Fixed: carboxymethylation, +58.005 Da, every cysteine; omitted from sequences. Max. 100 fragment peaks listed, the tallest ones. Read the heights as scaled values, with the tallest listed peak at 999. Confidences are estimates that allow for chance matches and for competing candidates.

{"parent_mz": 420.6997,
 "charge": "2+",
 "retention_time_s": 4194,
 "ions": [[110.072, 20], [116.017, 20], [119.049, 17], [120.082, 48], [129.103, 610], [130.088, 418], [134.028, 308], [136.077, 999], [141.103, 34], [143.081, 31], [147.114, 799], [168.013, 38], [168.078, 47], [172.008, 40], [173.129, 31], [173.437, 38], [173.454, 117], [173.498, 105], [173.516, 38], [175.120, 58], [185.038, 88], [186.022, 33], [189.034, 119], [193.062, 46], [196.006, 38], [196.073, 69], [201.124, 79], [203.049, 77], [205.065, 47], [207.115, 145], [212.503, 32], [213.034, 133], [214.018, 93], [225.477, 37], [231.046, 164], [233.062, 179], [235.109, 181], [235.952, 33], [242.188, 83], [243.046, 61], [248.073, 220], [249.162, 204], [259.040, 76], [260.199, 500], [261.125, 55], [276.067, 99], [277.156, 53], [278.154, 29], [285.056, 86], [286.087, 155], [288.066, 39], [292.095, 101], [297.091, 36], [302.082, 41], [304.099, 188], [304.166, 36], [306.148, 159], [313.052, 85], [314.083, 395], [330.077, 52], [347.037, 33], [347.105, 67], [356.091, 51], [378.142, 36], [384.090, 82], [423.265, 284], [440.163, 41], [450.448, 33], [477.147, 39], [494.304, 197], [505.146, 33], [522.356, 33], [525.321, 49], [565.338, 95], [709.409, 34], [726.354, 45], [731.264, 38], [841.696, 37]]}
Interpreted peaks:
136.077 → immonium Y
147.114 → y1+
129.103 → y1-H2O+
260.199 → y2+
130.088 → y1-NH3+
423.265 → y3+
248.073 → a2+
249.162 → internal-YL-CO
494.304 → y4+
304.099 → internal-CAA
235.109 → internal-AY
233.062 → internal-CA
306.148 → internal-AAY
207.115 → internal-AY-CO
276.067 → b2+
565.338 → y5+
242.188 → y2-H2O+
259.040 → b2-NH3+
347.105 → b3+
277.156 → internal-YL
330.077 → b3-NH3+
205.065 → internal-CA-CO
726.354 → y6+
143.081 → internal-AA
Interpretation: NCAAYLK (high)
Modifications: only the fixed ones
Theoretical neutral mass: 839.3847 Da
Precursor mass error: +0.1 ppm
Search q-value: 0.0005
Order taken from the database: none

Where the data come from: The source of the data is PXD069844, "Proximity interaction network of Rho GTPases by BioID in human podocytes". Taxon: Homo sapiens. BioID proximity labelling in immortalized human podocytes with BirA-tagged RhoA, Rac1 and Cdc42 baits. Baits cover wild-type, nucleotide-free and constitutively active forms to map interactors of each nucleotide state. Conditions of this sample: material: immortalized podocytes, streptavidin pulldown; treatment: BioID bait Cdc42; genotype: nucleotide-free mutant. The digest was prepared with trypsin. Instrument | Orbitrap Fusion.